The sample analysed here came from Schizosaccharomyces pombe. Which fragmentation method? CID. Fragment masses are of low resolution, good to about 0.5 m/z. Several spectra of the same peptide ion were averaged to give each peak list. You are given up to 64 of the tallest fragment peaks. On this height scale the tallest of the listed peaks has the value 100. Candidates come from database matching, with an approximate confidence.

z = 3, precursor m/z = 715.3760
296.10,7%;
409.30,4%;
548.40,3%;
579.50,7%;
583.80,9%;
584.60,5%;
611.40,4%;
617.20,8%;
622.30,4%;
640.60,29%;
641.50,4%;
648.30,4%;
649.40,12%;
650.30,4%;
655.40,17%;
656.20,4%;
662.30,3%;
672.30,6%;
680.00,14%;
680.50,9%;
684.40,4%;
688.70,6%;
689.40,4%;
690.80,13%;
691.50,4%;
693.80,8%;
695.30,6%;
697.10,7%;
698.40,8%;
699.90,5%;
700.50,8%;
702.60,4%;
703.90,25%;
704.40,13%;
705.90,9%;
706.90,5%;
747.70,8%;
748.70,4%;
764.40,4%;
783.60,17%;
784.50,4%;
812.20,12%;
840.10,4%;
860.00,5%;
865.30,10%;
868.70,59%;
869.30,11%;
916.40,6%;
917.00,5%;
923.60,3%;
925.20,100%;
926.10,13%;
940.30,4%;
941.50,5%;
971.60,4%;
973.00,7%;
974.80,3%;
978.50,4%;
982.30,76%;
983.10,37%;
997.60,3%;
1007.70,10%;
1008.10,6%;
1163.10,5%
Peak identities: 296.10 y(2), 409.30 y(3), 764.40 y(7), 865.30 y(8), 978.50 y(9), 923.60 y(17)++, 548.40 b(10)++, 583.80 b(11)++, 640.60 b(12)++, 690.80 b(13)++, 783.60 b(15)++, 812.20 b(16)++, 868.70 b(17)++, 925.20 b(18)++, 617.20 b(18)+++, 982.30 b(19)++, 655.40 b(19)+++
Assignment: AVKPHVDSFNALTNAGLLNY, near certain
Modifications: none; Chemical formula: C97H150N26O29; Calculated monoisotopic mass: 2143.1062 Da; Bonds covered: 10 of 19; Order not shown by the fragments: A1-K3, P4-N10, N14-A15